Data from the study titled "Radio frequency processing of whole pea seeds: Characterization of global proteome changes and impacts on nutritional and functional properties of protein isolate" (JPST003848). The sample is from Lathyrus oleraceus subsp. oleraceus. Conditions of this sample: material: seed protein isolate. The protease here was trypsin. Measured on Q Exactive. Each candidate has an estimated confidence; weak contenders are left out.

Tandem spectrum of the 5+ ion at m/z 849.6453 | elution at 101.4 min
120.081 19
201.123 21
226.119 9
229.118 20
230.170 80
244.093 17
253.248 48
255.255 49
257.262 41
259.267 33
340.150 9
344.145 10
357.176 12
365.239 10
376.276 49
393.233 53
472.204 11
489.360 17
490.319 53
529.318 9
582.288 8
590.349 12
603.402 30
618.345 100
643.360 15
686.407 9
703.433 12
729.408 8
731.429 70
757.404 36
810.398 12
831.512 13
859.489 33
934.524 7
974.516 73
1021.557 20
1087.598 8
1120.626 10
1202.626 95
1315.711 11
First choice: [+229.1629]-LGENNLFGSSPIDQAHVDQWIDFSSLEIDANLLK[+229.1629]
Probability correct: 60%
Not ruled out: something else, probability 40%
Precursor neutral mass: 4243.190 Da
Peak assignments:
  120.081 imm F
  230.170 cleaved tag
  376.276 y1
  489.360 y2
  529.318 b3
  643.360 b4
  729.408 a5
  757.404 b5